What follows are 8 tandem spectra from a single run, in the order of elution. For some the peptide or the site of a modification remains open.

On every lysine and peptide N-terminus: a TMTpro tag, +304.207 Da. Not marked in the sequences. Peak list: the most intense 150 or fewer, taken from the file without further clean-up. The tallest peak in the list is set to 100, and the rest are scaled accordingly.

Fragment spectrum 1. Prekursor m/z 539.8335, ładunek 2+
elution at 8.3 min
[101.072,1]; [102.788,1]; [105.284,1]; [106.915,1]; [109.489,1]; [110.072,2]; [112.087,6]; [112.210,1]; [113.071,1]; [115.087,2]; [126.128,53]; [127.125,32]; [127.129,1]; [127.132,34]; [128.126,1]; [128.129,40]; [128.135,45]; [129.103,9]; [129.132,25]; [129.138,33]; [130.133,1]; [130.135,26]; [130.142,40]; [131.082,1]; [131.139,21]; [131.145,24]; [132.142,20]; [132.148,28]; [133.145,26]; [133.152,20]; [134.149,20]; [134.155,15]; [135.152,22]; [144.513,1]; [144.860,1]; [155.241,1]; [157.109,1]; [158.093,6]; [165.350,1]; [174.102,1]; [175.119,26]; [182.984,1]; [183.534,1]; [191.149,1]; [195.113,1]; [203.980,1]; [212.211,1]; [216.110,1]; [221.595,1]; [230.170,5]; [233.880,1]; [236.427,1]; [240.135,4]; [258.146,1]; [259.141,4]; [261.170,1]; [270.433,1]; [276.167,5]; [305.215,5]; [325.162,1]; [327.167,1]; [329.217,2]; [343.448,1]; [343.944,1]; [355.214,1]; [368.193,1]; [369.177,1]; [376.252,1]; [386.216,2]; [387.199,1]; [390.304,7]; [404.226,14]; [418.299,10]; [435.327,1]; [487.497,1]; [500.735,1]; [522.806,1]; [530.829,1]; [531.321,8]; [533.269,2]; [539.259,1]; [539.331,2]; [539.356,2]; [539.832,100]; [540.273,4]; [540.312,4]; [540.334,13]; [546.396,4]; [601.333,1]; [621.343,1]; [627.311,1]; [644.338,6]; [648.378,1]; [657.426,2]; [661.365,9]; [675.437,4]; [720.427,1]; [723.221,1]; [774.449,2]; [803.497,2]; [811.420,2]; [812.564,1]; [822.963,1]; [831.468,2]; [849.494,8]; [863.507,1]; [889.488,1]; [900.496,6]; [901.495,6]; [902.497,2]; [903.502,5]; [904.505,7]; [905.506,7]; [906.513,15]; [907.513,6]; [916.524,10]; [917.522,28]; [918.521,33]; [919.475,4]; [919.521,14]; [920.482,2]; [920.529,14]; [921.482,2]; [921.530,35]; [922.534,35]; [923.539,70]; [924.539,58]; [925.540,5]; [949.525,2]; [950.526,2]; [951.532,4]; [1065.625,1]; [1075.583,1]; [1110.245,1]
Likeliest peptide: no peptide assigned
Precursor neutral mass: 1077.652 Da

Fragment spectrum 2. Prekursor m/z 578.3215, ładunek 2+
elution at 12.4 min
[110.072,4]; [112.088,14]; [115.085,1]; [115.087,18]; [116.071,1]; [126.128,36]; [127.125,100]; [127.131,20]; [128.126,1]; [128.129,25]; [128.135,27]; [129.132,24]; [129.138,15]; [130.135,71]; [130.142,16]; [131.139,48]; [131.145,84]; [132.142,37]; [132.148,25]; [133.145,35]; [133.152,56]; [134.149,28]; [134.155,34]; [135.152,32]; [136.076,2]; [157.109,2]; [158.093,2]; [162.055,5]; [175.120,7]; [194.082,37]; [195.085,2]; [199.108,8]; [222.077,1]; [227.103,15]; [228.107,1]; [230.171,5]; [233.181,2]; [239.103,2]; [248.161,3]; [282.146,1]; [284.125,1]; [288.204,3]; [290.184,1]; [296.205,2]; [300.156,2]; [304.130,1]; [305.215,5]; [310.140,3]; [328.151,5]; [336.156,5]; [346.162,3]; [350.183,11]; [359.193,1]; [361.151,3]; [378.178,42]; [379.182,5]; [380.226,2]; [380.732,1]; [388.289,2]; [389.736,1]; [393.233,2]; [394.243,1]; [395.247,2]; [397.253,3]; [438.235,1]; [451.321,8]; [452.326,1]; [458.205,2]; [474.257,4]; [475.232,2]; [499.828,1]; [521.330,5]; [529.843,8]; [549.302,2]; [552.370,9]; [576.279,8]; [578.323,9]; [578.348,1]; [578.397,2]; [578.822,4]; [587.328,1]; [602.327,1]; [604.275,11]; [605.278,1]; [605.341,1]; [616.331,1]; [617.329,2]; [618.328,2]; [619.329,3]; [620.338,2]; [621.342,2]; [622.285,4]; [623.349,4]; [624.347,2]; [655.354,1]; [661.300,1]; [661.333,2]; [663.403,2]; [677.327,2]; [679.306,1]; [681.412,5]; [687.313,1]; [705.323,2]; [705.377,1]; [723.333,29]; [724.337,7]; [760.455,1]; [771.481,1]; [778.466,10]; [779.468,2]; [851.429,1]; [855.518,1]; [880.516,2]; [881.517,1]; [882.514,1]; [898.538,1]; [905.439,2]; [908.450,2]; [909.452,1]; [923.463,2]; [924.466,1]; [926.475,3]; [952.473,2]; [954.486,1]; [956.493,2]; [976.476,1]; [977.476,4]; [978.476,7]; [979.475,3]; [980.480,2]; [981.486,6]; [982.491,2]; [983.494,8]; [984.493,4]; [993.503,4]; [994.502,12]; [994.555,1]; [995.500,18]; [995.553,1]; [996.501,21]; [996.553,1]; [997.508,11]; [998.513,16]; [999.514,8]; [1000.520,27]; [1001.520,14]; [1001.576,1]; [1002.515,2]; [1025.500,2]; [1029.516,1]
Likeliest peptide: no confident match
Precursor neutral mass: 1154.628 Da

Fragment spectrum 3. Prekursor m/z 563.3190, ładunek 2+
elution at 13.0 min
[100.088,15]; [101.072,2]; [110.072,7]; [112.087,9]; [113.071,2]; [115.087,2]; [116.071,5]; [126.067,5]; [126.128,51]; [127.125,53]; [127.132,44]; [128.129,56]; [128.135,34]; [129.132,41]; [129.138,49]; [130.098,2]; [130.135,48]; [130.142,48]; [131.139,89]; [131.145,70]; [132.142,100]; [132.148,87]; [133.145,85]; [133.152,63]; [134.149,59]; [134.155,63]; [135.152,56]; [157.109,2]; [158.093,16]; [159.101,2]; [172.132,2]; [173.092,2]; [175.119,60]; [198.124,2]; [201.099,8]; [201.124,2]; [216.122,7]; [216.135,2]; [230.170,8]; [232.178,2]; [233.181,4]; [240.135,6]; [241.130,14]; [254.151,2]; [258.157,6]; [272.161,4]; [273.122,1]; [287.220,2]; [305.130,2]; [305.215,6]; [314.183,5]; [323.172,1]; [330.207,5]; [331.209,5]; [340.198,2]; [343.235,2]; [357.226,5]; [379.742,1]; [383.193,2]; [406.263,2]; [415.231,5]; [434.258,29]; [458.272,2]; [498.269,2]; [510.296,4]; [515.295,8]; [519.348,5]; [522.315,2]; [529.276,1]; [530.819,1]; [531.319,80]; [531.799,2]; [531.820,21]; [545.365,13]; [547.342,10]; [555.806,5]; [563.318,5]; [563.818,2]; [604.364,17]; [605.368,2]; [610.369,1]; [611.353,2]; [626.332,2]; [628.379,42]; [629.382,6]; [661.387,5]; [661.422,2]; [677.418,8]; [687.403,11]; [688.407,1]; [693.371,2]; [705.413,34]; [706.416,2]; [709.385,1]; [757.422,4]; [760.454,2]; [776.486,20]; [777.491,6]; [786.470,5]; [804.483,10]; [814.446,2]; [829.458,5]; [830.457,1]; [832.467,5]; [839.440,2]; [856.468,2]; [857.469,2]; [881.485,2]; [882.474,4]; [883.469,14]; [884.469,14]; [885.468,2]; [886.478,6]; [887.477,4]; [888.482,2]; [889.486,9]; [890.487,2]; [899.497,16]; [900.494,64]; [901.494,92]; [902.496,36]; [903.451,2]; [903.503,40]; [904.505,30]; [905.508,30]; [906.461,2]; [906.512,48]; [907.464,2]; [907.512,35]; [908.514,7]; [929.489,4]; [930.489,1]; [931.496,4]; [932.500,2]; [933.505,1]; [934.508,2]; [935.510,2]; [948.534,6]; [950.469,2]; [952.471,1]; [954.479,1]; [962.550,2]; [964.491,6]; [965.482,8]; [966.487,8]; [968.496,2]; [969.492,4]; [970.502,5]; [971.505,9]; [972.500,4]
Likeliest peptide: ELGTVM(ox)R [0.80]
Precursor neutral mass: 1124.623 Da
Peak labels: 175.119 (y1), 434.258 (b1), 547.342 (b2), 604.364 (b3), 705.413 (b4), 804.483 (b5), 157.109 (y1-18), 158.093 (y1-17), 258.157 (y2-64), 305.130 (y2-17), 357.226 (y3-64), 458.272 (y4-64), 515.295 (y5-64), 628.379 (y6-64), 687.403 (b4-18), 786.470 (b5-18), 406.263 (a1), 519.348 (a2), 677.418 (a4), 776.486 (a5), 531.319 (p-64^2+), 563.318 (p^2+), 254.151 (int LGT-18), 272.161 (int LGT), 112.087 (immonium R-17), 305.215 (cleaved tag), 126.128 (tag reporter), 127.125 (tag reporter), 127.132 (tag reporter), 128.129 (tag reporter), 128.135 (tag reporter), 129.132 (tag reporter), 129.138 (tag reporter), 130.135 (tag reporter), 130.142 (tag reporter), 131.139 (tag reporter), 131.145 (tag reporter), 132.142 (tag reporter), 132.148 (tag reporter), 133.145 (tag reporter), 133.152 (tag reporter), 134.149 (tag reporter), 134.155 (tag reporter), 135.152 (tag reporter), 531.820 (p-64^2+ 13C), 563.818 (p^2+ 13C), 605.368 (b3 13C), 629.382 (y6-64 13C), 688.407 (b4-18 13C), 706.416 (b4 13C), 777.491 (a5 13C)

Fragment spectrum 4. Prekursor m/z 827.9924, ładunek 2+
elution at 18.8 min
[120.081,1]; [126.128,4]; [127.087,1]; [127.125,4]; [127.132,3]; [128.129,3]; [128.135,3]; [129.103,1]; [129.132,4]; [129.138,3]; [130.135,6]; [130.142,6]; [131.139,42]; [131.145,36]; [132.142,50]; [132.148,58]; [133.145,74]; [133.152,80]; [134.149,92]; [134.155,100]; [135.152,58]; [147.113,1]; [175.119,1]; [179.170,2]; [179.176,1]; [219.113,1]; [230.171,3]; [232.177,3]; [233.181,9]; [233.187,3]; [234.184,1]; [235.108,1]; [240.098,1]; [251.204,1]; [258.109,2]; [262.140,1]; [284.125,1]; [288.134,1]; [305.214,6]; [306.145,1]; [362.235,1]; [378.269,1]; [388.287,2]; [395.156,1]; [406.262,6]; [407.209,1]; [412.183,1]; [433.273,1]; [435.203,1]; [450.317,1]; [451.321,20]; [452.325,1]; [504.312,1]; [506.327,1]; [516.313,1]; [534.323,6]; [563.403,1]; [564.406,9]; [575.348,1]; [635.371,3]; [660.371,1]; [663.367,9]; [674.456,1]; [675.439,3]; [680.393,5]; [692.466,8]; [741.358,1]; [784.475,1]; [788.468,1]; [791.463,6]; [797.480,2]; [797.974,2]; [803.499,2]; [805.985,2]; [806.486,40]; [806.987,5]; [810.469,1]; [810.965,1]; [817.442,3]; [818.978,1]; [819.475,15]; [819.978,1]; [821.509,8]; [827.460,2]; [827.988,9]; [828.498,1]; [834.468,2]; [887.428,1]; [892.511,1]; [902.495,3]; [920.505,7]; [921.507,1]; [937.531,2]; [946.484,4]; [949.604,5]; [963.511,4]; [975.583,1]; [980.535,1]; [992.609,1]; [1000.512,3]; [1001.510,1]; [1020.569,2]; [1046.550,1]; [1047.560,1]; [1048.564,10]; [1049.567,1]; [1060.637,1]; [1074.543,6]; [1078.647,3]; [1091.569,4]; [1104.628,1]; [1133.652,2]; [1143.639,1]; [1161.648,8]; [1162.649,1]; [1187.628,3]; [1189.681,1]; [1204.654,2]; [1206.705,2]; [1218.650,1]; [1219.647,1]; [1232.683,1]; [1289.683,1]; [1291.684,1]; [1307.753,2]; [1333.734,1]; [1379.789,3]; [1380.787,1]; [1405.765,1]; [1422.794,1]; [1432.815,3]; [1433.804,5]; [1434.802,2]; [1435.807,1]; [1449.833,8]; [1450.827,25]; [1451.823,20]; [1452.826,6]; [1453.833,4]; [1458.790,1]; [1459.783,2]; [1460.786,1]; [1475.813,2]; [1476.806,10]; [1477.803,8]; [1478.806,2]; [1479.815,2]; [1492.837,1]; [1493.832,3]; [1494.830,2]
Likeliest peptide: GQSRTEAGIK [0.65]
Precursor neutral mass: 1653.970 Da
Peak labels: 451.321 (y1), 564.406 (y2), 692.466 (y4), 821.509 (y5), 1078.647 (y7), 362.235 (b1), 834.468 (b5), 963.511 (b6), 1091.569 (b8), 1204.654 (b9), 675.439 (y4-17), 803.499 (y5-18), 1060.637 (y7-18), 817.442 (b5-17), 946.484 (b6-17), 1074.543 (b8-17), 1187.628 (b9-17), 818.978 (p-18^2+), 819.475 (p-17^2+), 827.988 (p^2+), 240.098 (int EAG-18), 258.109 (int EAG), 305.214 (cleaved tag), 126.128 (tag reporter), 127.125 (tag reporter), 127.132 (tag reporter), 128.129 (tag reporter), 128.135 (tag reporter), 129.132 (tag reporter), 129.138 (tag reporter), 130.135 (tag reporter), 130.142 (tag reporter), 131.139 (tag reporter), 131.145 (tag reporter), 132.142 (tag reporter), 132.148 (tag reporter), 133.145 (tag reporter), 133.152 (tag reporter), 134.149 (tag reporter), 134.155 (tag reporter), 135.152 (tag reporter), 452.325 (y1 13C), 819.978 (p-17^2+ 13C)

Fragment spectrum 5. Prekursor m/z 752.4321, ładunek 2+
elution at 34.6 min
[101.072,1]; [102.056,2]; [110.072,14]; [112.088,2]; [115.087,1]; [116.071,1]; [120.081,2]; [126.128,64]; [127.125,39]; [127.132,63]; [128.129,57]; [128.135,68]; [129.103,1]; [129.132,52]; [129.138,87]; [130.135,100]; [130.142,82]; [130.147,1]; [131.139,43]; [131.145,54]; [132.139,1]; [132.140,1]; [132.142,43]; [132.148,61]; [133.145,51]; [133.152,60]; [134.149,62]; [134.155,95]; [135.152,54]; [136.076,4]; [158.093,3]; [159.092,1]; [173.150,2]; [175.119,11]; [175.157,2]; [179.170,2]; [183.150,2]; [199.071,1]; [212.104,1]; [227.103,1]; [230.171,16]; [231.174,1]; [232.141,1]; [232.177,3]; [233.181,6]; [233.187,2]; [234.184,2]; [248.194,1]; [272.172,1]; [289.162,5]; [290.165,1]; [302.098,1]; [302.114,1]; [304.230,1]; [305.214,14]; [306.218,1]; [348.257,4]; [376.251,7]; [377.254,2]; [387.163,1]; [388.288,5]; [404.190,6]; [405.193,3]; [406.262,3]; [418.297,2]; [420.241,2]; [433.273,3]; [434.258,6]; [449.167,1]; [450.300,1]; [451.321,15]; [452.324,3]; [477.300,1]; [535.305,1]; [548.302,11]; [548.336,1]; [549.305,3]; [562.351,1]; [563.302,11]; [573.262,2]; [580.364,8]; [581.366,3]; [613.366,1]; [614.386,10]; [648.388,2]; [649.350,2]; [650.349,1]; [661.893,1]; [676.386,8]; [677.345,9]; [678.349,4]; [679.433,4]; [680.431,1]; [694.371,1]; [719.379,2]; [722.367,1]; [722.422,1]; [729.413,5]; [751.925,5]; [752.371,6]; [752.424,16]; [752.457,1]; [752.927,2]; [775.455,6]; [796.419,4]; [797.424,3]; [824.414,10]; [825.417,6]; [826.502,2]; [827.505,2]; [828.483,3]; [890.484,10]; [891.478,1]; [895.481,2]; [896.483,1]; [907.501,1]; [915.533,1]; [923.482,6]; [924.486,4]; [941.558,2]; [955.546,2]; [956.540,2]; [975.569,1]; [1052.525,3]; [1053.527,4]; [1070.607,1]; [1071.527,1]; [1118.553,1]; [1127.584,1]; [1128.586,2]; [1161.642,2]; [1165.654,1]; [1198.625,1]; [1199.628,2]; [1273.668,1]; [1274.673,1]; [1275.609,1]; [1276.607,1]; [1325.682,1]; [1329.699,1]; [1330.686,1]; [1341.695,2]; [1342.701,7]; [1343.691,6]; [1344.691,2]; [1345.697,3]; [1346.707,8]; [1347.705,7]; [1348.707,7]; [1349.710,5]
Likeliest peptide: AGDEFVEK selected as M+1 [0.85]
Precursor neutral mass: 1502.850 Da (M+1 peak)
Peak labels: 451.321 (y1), 580.364 (y2), 679.433 (y3), 826.502 (y4), 955.546 (y5), 1127.584 (y7), 376.251 (b1), 433.273 (b2), 548.302 (b3), 677.345 (b4), 824.414 (b5), 923.482 (b6), 1052.525 (b7), 562.351 (y2-18), 348.257 (a1), 649.350 (a4), 796.419 (a5), 895.481 (a6), 751.925 (p^2+), 302.098 (int GDE), 449.167 (int GDEF), 102.056 (immonium E), 120.081 (immonium F), 305.214 (cleaved tag), 126.128 (tag reporter), 127.125 (tag reporter), 127.132 (tag reporter), 128.129 (tag reporter), 128.135 (tag reporter), 129.132 (tag reporter), 129.138 (tag reporter), 130.135 (tag reporter), 130.142 (tag reporter), 130.147 (tag reporter), 131.139 (tag reporter), 131.145 (tag reporter), 132.139 (tag reporter), 132.140 (tag reporter), 132.142 (tag reporter), 132.148 (tag reporter), 133.145 (tag reporter), 133.152 (tag reporter), 134.149 (tag reporter), 134.155 (tag reporter), 135.152 (tag reporter), 306.218 (cleaved tag 13C), 377.254 (b1 13C), 452.324 (y1 13C), 549.305 (b3 13C), 581.366 (y2 13C), 650.349 (a4 13C), 678.349 (b4 13C), 680.431 (y3 13C), 752.424 (p^2+ 13C), 752.927 (p^2+ 13C2), 797.424 (a5 13C), 825.417 (b5 13C), 827.505 (y4 13C), 896.483 (a6 13C), 924.486 (b6 13C), 1053.527 (b7 13C), 1128.586 (y7 13C)

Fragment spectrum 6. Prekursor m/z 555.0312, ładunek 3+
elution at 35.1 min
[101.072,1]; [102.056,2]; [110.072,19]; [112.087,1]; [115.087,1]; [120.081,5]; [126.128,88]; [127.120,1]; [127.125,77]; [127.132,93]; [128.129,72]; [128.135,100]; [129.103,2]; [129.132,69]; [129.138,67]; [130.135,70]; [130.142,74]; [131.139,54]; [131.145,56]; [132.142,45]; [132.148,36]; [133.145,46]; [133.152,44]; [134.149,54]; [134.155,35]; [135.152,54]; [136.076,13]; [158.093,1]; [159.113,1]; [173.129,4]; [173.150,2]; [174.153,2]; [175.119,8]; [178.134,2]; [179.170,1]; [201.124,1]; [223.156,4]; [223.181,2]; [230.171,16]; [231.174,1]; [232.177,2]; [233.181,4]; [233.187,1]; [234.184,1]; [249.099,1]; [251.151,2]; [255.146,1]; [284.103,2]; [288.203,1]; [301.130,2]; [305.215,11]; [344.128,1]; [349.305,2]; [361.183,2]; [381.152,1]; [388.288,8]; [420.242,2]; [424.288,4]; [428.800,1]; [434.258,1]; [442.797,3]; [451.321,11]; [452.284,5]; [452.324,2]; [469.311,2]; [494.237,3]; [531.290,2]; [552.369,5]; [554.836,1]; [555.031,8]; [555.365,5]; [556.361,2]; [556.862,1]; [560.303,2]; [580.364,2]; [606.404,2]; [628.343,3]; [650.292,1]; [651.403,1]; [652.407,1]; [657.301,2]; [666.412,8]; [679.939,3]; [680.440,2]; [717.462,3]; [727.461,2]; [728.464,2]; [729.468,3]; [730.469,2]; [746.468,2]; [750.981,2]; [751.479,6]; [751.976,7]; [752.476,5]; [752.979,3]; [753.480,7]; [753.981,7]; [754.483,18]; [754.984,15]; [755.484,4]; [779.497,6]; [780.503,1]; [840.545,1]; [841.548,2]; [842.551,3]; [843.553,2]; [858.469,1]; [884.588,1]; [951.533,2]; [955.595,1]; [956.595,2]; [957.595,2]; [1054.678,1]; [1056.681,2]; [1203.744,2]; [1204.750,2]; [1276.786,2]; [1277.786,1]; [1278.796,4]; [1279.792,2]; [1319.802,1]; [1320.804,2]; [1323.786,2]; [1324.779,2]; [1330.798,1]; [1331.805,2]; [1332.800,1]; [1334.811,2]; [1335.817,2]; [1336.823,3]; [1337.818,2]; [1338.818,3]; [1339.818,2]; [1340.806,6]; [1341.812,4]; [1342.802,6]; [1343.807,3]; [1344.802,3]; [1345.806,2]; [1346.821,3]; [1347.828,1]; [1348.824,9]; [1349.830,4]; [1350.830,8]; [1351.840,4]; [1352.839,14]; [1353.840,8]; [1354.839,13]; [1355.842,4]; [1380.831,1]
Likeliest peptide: FKAVSAK [0.30]
Precursor neutral mass: 1662.072 Da
Peak labels: 451.321 (y1), 779.497 (y5), 606.404 (y6^2+), 452.284 (b1), 884.588 (b2), 442.797 (b2^2+), 469.311 (b3-18^2+), 424.288 (a1), 555.031 (p^3+), 120.081 (immonium F), 305.215 (cleaved tag), 126.128 (tag reporter), 127.120 (tag reporter), 127.125 (tag reporter), 127.132 (tag reporter), 128.129 (tag reporter), 128.135 (tag reporter), 129.132 (tag reporter), 129.138 (tag reporter), 130.135 (tag reporter), 130.142 (tag reporter), 131.139 (tag reporter), 131.145 (tag reporter), 132.142 (tag reporter), 132.148 (tag reporter), 133.145 (tag reporter), 133.152 (tag reporter), 134.149 (tag reporter), 134.155 (tag reporter), 135.152 (tag reporter), 452.324 (y1 13C), 555.365 (p^3+ 13C), 780.503 (y5 13C)

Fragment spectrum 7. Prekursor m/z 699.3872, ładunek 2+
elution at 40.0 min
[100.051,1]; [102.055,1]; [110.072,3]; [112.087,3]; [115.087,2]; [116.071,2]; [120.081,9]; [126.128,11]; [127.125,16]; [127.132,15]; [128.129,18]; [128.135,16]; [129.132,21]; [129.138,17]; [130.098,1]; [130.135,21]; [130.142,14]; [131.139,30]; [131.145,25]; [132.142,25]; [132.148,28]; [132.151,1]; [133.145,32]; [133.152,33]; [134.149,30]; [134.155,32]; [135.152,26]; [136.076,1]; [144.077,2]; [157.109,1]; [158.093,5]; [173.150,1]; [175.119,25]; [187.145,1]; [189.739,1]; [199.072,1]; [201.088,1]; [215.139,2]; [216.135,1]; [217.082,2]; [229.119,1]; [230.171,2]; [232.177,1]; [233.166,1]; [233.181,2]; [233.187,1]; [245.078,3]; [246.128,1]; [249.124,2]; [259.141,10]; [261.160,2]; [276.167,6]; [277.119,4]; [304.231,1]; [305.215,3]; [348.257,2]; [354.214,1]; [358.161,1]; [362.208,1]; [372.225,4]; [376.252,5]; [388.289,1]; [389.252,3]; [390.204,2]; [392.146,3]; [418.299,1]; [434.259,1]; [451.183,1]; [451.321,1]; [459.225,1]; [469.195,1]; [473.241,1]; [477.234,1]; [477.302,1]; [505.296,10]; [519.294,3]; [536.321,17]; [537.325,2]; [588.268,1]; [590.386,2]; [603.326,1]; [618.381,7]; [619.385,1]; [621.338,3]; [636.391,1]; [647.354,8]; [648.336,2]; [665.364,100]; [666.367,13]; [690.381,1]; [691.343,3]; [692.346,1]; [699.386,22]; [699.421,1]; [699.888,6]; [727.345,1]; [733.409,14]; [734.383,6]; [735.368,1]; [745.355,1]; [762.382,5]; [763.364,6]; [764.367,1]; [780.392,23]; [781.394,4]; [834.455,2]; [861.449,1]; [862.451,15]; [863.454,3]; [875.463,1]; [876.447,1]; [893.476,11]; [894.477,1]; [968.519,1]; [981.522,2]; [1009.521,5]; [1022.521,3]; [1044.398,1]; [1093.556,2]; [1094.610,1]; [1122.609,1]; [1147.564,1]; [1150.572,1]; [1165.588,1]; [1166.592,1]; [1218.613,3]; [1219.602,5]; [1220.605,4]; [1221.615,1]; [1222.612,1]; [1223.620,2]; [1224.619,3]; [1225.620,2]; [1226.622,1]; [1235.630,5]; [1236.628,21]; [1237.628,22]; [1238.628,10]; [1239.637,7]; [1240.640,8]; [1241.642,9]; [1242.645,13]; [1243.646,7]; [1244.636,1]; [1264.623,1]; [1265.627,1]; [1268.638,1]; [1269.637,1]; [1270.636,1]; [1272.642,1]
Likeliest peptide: EASM(ox)RNLTR [0.40]
Precursor neutral mass: 1396.760 Da
Peak labels: 175.119 (y1), 276.167 (y2), 389.252 (y3), 434.259 (b1), 505.296 (b2), 157.109 (y1-18), 158.093 (y1-17), 259.141 (y2-17), 372.225 (y3-17), 477.302 (a2), 690.381 (p-18^2+), 102.055 (immonium E), 112.087 (immonium R-17), 305.215 (cleaved tag), 126.128 (tag reporter), 127.125 (tag reporter), 127.132 (tag reporter), 128.129 (tag reporter), 128.135 (tag reporter), 129.132 (tag reporter), 129.138 (tag reporter), 130.135 (tag reporter), 130.142 (tag reporter), 131.139 (tag reporter), 131.145 (tag reporter), 132.142 (tag reporter), 132.148 (tag reporter), 132.151 (tag reporter), 133.145 (tag reporter), 133.152 (tag reporter), 134.149 (tag reporter), 134.155 (tag reporter), 135.152 (tag reporter)

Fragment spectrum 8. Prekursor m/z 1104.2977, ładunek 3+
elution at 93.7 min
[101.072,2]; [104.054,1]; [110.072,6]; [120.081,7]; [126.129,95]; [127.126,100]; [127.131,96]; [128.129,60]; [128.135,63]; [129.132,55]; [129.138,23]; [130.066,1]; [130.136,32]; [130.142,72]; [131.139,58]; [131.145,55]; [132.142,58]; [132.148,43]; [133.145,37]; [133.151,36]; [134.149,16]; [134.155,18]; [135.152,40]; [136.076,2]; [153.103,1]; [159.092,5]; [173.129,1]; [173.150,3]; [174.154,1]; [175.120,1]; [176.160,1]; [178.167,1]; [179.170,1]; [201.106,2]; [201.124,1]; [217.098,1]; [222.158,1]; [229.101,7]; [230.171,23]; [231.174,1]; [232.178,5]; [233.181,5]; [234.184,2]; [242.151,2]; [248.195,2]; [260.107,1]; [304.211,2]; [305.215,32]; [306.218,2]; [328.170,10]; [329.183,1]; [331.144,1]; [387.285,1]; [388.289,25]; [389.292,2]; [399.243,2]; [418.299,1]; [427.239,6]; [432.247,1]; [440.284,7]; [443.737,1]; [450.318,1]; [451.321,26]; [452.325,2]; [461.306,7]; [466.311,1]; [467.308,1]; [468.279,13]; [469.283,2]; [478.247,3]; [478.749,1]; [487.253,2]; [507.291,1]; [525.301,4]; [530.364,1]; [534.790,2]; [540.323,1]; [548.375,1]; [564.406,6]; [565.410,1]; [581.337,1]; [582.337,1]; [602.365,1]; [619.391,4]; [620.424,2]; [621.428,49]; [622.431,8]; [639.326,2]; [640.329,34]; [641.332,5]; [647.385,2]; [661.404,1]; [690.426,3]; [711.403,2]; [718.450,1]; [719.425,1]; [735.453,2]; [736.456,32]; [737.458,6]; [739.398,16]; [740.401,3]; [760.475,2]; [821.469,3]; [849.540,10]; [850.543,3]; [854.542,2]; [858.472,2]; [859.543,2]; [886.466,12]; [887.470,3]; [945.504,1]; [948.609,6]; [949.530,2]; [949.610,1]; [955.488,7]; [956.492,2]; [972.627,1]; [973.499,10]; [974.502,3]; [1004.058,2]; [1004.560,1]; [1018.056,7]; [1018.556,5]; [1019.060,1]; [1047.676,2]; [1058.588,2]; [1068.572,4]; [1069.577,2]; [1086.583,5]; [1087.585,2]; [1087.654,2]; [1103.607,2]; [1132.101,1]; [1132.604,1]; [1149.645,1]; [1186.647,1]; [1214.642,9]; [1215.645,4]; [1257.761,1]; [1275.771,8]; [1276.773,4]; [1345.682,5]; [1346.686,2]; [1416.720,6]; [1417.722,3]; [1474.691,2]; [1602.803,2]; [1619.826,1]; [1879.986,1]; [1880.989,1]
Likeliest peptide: YGDVFSLQMGWKPM(ox)VVINGLK [0.85]; YGDVFSLQM(ox)GWKPMVVINGLK [0.10]
The doubt is over which residue is modified.
Precursor error: +8.3 ppm; Precursor neutral mass: 3309.871 Da
Peak labels, taking the likeliest candidate: 451.321 (y1), 564.406 (y2), 621.428 (y3), 468.279 (b1), 525.301 (b2), 640.329 (b3), 739.398 (b4), 886.466 (b5), 973.499 (b6), 1086.583 (b7), 1214.642 (b8), 1345.682 (b9), 718.450 (y4-17), 507.291 (b2-18), 955.488 (b6-18), 1068.572 (b7-18), 440.284 (a1), 711.403 (a4), 858.472 (a5), 945.504 (a6), 1058.588 (a7), 1186.647 (a8), 173.129 (int SL-28), 201.124 (int SL), 242.151 (int LQ), 260.107 (int QM), 329.183 (int SLQ), 530.364 (int KP), 619.391 (int WK), 101.072 (immonium Q), 104.054 (immonium M), 120.081 (immonium F), 136.076 (immonium Y), 159.092 (immonium W), 305.215 (cleaved tag), 126.129 (tag reporter), 127.126 (tag reporter), 127.131 (tag reporter), 128.129 (tag reporter), 128.135 (tag reporter), 129.132 (tag reporter), 129.138 (tag reporter), 130.136 (tag reporter), 130.142 (tag reporter), 131.139 (tag reporter), 131.145 (tag reporter), 132.142 (tag reporter), 132.148 (tag reporter), 133.145 (tag reporter), 133.151 (tag reporter), 134.149 (tag reporter), 134.155 (tag reporter), 135.152 (tag reporter), 306.218 (cleaved tag 13C), 452.325 (y1 13C), 469.283 (b1 13C), 565.410 (y2 13C), 622.431 (y3 13C), 641.332 (b3 13C), 740.401 (b4 13C), 887.470 (b5 13C), 956.492 (b6-18 13C), 974.502 (b6 13C), 1069.577 (b7-18 13C), 1087.585 (b7 13C), 1215.645 (b8 13C), 1346.686 (b9 13C)

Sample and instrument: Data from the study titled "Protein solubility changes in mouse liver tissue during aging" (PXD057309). Sample from Mus musculus. The study examines how protein solubility changes in mouse liver with age, profiling soluble and insoluble (insolubilome) protein fractions. Liver tissue fractions from mice of different ages were TMT 18-plex labelled, pooled and fractionated, so each run holds all conditions. Experimental condition: run type: fraction series; material: liver; fraction: 22. Cleaved with trypsin. Acquired on Orbitrap Exploris 480 with HCD.